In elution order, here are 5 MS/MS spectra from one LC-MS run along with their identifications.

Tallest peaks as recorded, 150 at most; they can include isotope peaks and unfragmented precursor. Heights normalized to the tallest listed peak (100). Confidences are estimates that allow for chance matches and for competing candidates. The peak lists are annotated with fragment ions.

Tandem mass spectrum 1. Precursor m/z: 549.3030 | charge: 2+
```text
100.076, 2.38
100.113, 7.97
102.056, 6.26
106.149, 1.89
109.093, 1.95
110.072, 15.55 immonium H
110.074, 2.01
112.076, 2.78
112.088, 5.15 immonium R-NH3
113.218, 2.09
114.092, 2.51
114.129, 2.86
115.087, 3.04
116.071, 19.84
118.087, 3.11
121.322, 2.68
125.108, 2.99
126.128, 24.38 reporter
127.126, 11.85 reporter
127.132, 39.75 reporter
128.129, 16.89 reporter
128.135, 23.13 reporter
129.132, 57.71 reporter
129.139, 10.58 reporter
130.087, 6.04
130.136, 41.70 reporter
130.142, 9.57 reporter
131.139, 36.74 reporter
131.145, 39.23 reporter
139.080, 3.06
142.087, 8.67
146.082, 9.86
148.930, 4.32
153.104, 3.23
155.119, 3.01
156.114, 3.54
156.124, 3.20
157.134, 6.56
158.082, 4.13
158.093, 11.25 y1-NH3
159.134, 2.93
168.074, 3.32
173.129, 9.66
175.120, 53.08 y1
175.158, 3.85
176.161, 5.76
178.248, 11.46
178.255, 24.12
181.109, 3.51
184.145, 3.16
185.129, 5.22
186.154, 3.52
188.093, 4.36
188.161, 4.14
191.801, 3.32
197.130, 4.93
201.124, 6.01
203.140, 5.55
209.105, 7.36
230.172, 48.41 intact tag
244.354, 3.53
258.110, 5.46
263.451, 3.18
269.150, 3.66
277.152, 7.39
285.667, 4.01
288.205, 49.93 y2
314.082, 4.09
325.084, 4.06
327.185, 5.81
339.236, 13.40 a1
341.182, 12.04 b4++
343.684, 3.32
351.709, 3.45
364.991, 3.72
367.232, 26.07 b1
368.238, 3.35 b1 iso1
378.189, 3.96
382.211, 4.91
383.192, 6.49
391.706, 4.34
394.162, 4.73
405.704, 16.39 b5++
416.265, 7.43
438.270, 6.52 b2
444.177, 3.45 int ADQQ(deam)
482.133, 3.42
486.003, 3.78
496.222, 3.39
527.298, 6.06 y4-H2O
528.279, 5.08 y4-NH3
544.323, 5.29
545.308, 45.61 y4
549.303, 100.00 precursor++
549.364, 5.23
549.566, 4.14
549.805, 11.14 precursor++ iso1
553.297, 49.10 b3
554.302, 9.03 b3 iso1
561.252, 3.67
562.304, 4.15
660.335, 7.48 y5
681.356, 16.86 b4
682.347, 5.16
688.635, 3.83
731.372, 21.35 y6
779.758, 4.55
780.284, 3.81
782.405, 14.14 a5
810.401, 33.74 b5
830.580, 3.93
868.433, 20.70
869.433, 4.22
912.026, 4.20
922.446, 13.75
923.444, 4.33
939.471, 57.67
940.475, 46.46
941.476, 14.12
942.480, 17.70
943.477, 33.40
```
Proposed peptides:
  (tmt)-HADQQ(deam)IR [good, 95%]
Calculated monoisotopic mass: 1096.5828 Da; Precursor error: +7.9 ppm; Bond coverage: 6 of 6; Precursor neutral mass: 1096.591 Da

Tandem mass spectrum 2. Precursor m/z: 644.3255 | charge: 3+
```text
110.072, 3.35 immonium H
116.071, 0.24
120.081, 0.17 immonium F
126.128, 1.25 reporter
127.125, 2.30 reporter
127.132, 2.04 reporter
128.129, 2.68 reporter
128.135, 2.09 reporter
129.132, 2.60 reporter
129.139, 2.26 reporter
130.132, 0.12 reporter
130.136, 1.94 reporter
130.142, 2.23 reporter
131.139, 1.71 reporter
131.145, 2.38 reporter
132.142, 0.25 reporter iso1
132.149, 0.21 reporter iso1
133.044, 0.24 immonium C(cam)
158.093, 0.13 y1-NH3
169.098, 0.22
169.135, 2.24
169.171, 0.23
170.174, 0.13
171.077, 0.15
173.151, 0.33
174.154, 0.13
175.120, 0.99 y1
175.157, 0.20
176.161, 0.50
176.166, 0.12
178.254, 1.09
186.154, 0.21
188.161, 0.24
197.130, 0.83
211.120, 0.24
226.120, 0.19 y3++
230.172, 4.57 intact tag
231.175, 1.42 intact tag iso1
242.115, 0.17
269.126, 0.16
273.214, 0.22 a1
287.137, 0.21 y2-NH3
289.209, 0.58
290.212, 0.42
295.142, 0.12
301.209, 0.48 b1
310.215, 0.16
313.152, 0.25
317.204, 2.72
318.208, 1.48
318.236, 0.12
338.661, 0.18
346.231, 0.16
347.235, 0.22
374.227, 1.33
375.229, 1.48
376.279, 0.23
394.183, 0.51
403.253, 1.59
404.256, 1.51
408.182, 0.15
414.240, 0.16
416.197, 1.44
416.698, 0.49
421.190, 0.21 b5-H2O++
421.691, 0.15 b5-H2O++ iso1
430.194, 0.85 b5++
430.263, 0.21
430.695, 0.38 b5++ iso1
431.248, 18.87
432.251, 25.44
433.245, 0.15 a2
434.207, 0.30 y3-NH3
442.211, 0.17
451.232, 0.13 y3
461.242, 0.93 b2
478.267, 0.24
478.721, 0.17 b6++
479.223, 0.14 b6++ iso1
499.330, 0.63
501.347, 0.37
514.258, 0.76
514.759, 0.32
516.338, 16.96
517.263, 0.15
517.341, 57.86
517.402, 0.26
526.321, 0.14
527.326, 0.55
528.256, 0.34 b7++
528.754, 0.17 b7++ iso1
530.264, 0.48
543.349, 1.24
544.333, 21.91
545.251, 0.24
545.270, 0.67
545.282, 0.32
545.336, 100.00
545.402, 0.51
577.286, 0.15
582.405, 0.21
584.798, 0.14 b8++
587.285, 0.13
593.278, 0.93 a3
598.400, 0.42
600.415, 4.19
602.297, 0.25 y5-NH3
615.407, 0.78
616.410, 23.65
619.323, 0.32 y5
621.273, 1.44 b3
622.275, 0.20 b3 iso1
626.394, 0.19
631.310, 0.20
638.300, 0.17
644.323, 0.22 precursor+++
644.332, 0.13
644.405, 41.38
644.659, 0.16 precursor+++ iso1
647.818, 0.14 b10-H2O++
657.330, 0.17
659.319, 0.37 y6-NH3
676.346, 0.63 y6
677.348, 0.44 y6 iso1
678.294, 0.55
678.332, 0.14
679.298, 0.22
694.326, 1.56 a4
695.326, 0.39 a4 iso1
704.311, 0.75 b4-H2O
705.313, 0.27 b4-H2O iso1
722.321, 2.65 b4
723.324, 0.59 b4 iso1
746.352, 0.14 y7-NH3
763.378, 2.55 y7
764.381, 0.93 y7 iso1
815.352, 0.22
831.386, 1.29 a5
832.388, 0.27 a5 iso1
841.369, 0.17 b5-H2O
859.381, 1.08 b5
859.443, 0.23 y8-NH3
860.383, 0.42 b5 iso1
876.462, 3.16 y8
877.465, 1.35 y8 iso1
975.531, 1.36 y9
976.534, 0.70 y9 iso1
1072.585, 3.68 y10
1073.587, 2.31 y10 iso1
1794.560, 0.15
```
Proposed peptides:
  (tmt)-AC(cam)C(cam)THPVLSGPAFER [good, 90%]
Calculated monoisotopic mass: 1929.9392 Da; Precursor error: +8.0 ppm; Bond coverage: 12 of 14; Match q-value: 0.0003; Precursor neutral mass: 1929.955 Da

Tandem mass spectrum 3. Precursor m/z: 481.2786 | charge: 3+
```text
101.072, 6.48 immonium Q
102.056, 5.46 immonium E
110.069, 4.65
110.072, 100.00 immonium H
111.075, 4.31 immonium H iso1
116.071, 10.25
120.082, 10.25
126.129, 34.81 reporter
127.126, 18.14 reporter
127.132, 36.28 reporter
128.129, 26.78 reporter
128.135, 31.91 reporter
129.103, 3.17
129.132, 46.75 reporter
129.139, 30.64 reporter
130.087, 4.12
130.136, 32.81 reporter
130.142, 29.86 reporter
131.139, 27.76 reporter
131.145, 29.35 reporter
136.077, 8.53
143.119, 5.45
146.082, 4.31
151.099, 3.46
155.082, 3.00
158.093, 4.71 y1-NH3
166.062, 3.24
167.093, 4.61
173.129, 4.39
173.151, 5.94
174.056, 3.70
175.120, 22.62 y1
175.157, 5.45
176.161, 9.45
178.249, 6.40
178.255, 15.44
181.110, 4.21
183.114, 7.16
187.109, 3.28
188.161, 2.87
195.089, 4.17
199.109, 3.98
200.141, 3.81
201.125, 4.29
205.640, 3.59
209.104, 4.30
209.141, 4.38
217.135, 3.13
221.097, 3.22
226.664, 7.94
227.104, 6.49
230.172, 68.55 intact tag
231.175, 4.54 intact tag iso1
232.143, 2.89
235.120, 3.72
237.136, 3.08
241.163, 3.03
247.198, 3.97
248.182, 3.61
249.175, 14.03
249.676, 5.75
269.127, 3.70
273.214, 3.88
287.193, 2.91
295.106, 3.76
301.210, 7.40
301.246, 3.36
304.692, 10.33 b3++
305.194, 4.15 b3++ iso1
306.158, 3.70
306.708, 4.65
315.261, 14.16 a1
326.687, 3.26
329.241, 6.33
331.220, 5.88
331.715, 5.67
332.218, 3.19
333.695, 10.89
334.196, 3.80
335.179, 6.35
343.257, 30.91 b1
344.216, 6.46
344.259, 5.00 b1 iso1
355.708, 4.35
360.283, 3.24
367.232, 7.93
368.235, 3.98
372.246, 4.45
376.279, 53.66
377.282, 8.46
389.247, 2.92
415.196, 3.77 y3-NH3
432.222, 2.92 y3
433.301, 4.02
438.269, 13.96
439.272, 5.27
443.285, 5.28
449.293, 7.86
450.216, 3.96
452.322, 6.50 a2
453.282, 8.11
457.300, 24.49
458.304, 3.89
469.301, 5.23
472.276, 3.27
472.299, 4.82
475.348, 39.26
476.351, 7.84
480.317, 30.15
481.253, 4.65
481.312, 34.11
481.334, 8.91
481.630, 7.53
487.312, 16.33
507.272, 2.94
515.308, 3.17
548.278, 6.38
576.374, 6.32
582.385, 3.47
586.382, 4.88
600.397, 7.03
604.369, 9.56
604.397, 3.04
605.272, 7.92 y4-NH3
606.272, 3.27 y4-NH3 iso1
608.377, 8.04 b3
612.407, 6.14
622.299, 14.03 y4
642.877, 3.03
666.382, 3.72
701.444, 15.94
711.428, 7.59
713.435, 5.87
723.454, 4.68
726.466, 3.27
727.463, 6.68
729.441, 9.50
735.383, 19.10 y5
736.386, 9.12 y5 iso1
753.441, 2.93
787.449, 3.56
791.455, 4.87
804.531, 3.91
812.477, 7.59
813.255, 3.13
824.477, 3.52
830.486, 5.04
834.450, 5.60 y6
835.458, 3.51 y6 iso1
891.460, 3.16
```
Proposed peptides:
  (tmt)-IHQVLW(kyn)QER [good, 90%]
Calculated monoisotopic mass: 1440.8040 Da; Precursor error: +6.9 ppm; Bond coverage: 6 of 8; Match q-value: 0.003; Precursor neutral mass: 1440.814 Da

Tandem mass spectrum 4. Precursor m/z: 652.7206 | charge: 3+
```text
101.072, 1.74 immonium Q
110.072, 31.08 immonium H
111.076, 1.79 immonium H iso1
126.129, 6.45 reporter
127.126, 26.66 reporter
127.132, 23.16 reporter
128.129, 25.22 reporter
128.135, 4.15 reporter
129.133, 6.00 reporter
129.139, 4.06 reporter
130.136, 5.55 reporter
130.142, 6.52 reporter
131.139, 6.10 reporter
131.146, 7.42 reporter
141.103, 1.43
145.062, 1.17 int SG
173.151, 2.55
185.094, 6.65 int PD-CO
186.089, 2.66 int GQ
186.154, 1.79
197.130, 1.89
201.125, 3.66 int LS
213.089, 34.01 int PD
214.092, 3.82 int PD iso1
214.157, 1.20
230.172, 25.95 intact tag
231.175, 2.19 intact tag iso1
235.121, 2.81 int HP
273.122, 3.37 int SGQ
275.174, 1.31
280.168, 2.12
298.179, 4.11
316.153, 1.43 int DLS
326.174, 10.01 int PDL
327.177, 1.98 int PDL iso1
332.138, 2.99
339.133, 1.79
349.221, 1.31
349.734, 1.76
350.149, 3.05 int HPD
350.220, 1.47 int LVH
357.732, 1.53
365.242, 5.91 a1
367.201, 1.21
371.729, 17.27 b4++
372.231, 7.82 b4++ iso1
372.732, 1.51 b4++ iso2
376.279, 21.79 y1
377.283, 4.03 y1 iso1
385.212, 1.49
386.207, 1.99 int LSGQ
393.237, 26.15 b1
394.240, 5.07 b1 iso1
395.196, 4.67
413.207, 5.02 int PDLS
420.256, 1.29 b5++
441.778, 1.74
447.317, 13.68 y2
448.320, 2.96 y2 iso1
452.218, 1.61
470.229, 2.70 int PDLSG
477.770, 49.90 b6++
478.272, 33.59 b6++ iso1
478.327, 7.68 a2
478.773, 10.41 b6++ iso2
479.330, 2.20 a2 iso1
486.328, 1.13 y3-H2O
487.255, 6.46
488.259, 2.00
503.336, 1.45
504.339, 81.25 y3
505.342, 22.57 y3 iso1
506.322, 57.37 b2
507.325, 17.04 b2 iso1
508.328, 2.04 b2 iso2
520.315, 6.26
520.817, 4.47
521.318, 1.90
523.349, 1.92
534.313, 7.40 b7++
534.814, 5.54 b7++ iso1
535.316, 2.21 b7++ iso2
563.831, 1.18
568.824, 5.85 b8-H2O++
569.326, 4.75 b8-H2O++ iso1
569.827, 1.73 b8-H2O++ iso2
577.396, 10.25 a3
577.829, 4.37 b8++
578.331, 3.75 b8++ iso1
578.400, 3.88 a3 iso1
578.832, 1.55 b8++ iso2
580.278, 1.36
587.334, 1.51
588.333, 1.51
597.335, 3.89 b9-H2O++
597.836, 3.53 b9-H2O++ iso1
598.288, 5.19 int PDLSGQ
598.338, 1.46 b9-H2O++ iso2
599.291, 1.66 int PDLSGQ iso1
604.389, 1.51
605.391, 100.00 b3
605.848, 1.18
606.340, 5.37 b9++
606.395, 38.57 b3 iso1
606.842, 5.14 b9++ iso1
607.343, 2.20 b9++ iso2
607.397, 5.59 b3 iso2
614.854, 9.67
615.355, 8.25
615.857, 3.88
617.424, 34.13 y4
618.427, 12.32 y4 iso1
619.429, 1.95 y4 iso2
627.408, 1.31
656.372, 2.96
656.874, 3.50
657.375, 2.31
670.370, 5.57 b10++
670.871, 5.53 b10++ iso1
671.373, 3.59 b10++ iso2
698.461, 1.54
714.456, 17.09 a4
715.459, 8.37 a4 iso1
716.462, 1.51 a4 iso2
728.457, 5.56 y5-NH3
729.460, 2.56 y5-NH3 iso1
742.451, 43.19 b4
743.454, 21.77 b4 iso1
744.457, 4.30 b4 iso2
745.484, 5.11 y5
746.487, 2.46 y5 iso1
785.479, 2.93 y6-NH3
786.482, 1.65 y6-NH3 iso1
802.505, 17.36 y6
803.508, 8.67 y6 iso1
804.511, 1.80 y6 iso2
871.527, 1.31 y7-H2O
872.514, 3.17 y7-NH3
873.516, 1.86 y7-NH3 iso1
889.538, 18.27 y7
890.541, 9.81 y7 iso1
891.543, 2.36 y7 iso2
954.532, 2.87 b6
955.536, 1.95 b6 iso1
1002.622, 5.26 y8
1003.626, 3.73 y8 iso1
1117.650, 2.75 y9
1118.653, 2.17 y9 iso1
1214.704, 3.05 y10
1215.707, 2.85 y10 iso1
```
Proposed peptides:
  (tmt)-YLVHPDLSGQIGAK(tmt) [firm, 99%]
Calculated monoisotopic mass: 1955.1246 Da; Precursor error: +7.9 ppm; Bond coverage: 13 of 13; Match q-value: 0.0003; Precursor neutral mass: 1955.140 Da

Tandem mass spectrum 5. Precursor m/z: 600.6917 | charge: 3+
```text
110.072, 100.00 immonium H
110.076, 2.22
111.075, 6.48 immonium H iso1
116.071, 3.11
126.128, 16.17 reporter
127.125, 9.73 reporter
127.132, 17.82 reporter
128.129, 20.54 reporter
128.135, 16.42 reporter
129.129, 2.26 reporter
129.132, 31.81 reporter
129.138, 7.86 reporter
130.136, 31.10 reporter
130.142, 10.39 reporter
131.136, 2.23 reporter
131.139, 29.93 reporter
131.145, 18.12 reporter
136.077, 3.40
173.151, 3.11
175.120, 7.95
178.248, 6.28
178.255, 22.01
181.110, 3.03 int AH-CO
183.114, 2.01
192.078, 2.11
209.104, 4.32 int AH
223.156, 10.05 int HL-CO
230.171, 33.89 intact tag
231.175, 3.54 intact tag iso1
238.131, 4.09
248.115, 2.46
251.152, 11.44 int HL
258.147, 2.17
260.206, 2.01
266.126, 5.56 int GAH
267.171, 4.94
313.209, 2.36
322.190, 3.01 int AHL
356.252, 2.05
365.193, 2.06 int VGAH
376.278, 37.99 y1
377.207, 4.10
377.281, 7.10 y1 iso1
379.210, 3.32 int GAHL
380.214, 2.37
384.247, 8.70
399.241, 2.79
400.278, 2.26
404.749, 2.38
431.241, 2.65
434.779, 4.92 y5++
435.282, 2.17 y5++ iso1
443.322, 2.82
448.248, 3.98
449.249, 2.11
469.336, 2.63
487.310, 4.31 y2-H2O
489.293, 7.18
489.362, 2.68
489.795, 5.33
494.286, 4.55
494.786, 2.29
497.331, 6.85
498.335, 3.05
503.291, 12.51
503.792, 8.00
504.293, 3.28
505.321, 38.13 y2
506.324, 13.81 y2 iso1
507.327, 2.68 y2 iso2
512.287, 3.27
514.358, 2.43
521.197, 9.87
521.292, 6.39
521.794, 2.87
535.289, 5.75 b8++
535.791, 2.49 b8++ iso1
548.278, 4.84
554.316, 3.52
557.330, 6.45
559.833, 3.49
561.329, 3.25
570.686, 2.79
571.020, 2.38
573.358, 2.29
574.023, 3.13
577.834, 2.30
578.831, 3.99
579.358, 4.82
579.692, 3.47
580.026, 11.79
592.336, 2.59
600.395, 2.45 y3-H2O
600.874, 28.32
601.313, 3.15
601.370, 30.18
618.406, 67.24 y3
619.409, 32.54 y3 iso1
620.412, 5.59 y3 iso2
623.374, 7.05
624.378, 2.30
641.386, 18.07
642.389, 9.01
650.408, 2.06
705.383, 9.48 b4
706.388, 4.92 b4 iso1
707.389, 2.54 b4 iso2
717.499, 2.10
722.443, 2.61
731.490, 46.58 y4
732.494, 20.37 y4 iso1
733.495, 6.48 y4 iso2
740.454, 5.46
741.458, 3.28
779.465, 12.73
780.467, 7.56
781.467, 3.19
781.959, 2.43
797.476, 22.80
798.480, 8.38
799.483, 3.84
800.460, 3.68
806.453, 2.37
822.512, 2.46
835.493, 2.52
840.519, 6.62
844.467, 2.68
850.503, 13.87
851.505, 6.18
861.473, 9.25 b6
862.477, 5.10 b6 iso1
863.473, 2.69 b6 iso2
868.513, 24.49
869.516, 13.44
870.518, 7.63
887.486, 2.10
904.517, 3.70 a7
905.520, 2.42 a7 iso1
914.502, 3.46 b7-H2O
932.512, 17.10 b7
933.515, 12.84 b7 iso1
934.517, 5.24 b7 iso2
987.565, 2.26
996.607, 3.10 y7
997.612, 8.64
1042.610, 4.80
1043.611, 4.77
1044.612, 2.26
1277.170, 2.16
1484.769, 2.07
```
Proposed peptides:
  (tmt)-M(diox)AIQVGAHLLEK(tmt) [good, 90%]
Calculated monoisotopic mass: 1799.0381 Da; Precursor error: +8.4 ppm; Bond coverage: 8 of 11; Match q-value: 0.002; Precursor neutral mass: 1799.053 Da

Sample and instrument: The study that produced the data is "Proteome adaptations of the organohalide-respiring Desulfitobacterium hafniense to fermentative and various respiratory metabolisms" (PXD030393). Source organism: Desulfitobacterium hafniense DCB-2. Sample details: strain: DCB-2; material: cells; extract: OFF-Gel peptide fraction; fraction: 09. Peptides were generated by digestion with trypsin. Fragment spectra were generated by HCD and measured on Orbitrap Fusion Lumos.